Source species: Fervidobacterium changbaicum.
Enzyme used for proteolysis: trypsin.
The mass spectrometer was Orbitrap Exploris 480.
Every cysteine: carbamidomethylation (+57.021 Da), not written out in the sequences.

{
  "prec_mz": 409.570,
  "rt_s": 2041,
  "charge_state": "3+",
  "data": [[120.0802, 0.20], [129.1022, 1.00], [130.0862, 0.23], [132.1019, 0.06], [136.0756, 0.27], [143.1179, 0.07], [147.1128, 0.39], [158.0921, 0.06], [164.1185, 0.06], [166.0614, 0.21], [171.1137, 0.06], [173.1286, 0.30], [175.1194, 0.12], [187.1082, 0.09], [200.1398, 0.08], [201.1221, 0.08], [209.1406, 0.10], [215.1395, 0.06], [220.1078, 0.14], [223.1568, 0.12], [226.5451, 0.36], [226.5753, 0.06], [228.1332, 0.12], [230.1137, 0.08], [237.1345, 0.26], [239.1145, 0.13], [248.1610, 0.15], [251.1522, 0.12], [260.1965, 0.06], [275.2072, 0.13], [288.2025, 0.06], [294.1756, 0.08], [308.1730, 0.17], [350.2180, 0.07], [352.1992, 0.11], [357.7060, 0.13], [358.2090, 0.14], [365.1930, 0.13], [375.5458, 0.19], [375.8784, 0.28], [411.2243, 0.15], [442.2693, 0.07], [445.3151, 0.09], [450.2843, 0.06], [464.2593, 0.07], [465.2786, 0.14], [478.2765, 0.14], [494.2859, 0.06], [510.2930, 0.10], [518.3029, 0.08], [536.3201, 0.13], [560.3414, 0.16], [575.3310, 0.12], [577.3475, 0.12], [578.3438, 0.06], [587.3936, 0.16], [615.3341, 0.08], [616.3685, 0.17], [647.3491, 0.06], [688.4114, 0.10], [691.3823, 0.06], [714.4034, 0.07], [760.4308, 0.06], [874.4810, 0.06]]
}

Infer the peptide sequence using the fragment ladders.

The neutral mass is 1225.688 Da for the 3+ precursor at m/z 409.570.

y series from the C-terminal end, starting value H2O + H+ (19.018):
y1 147.1128: +128.0950 = K
y2 275.2072: +128.0944 = K
y4 445.3151: +170.1079 = a gap consistent with A + V, or G + L/I
y5 560.3414: +115.0263 = D
y6 691.3823: +131.0409 = M
From the last y ion to the whole peptide (MH+): 535.31 = a gap that this step does not resolve

b ladder, starting at 1.007 for a proton, read from the N-terminus:
b2 239.1145: +238.1072 = a gap consistent with H + T
b3 352.1992: +113.0847 = L/I
b4 465.2786: +113.0794 = L/I
b5 536.3201: +71.0415 = A

The steps fix <238.1072>LLAMD<170.1079>KK, where a mass stands for residues that they leave open. Read L as L or I.

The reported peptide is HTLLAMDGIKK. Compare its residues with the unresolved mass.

238.1072: HT, 238.107 by calculation
170.1079: GI, 170.106 by calculation
Calculated mass 1225.685 Da; observed 1225.688 Da.

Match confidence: very strong, 99%
What each peak is: 147.1128 (y1); 275.2072 (y2); 445.3151 (y4); 223.1568 (y4^2); 560.3414 (y5); 691.3823 (y6); 239.1145 (b2); 352.1992 (b3); 465.2786 (b4); 536.3201 (b5); 129.1022 (y1-H2O); 130.0862 (y1-NH3); 518.3029 (b5-H2O)
Further peaks fit a co-eluting peptide: VHLNLHVYTK (3+, m/z 408.57): 237.1345 (b2); 248.1610 (y2); 350.2180 (b3); 411.2243 (y3); 464.2593 (b4); 510.2930 (y4); 577.3475 (b5); 647.3491 (y5); 714.4034 (b6); 874.4810 (y7)